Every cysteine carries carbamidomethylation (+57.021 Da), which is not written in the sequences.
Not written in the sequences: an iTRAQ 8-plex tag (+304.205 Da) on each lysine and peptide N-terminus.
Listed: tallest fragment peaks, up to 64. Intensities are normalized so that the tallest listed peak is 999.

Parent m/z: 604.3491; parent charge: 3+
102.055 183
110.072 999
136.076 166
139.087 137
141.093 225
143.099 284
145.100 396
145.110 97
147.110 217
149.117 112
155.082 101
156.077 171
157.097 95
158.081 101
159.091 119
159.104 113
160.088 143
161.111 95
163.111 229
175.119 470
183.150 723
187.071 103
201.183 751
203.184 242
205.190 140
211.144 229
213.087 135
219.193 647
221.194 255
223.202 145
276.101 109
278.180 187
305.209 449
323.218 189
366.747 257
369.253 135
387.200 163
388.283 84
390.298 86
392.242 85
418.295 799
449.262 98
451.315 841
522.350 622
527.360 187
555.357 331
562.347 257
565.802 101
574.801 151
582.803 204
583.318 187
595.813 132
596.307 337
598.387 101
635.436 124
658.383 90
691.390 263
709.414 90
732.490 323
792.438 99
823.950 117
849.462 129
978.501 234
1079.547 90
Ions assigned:
451.32: y1+
522.35: y2+
305.21: whole tag
732.49: y4+
691.39: b4+
366.75: y4++
562.35: b3+
978.50: b7+
102.06: immonium E
849.46: b6+
635.44: y3+
792.44: b5+
449.26: b2+
1079.55: b8+
392.24: b1+
Top candidate: SGLETGETPIAK 0.99
Mods: only the fixed ones
Formula: C65[13C]14H135N19[15N]2O26
Error: -2.4 ppm
Backbone bonds with an ion: 11 of 11
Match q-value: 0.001
Neutral mass: 1810.025 Da
Cleavage: one end was not made by the enzyme
Residues the ladder does not order: none

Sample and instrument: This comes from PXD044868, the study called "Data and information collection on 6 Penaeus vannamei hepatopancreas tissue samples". Taxon: Penaeus vannamei. Experimental condition: material: hepatopancreas; treatment: white spot syndrome virus infection; time: 12 h post infection. Digestion protease: trypsin. Instrument: Q Exactive HF.